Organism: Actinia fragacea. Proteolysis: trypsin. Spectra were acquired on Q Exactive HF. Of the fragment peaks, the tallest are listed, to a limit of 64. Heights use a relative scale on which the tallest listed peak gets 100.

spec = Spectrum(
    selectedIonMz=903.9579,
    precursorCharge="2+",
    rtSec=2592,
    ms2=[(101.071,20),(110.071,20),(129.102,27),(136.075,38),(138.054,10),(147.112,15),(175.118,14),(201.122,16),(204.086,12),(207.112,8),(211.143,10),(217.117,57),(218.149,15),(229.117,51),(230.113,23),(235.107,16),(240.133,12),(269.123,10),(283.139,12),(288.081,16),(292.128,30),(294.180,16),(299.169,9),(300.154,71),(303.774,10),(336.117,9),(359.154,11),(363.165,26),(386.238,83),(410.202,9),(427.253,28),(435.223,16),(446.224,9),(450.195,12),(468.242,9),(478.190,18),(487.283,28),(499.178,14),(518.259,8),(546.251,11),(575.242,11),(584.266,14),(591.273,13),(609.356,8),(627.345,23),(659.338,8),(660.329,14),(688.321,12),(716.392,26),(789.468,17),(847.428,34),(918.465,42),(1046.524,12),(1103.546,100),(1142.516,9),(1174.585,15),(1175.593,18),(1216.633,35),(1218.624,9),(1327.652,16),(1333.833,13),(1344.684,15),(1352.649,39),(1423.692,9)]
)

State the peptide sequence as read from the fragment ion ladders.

The uncharged mass of the precursor at m/z 903.9579 (2+) is 1805.901 Da.

Stepping through the y ions from the C-terminus, beginning from water plus a proton (19.018):
y1 147.112: +128.094 = K
y2 218.149: +71.037 = A
y4 386.238: +168.089 = a mass that would fit A + P
y5 487.283: +101.045 = T
y7 716.392: +229.109 = a mass that would fit Q + T
y8 847.428: +131.036 = M
y9 918.465: +71.037 = A
y10 1046.524: +128.059 = Q
y11 1103.546: +57.022 = G
y12 1216.633: +113.087 = L/I
y13 1344.684: +128.051 = Q
Gap between the last y ion and the whole peptide (MH+): 462.22 = residues left unassigned

b series, reading in from the N-terminus, initial value a proton (1.007):
b2 229.117: +228.110 = a mass that would fit D + L/I, or E + V, or M + P
b3 300.154: +71.037 = A
b5 591.273: +291.119 = a mass that would fit Q + Y

b 300.154 plus y 1344.684 differs from the neutral mass plus two protons by 163.08 = Y

Sequence with mass gaps: <gap 228.110>AYQLGQAM<gap 229.109>T<gap 168.089>AK. Mass does not tell L from I, so L stands for either.

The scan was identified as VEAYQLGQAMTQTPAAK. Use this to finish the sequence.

Gap 228.110 -> VE (228.111)
Gap 229.109 -> TQ (229.106)
Gap 168.089 -> PA (168.090)
Calculated mass 1805.898 Da; observed 1805.901 Da.

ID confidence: 99%
Ions assigned:
1103.546,y11
386.238,y4
300.154,b3
229.117,b2
918.465,y9
136.075,imm(Y)
1216.633,y12
847.428,y8
292.128,internal-YQ
487.283,y5
129.102,y1-H2O
716.392,y7
363.165,internal-AYQ
230.113,internal-TQ
101.071,imm(Q)
235.107,internal-AY
1327.652,y13-NH3
201.122,a2
147.112,y1
218.149,y2
1344.684,y13
591.273,b5
1046.524,y10
240.133,internal-PAA
299.169,internal-QLG
207.112,internal-AY-CO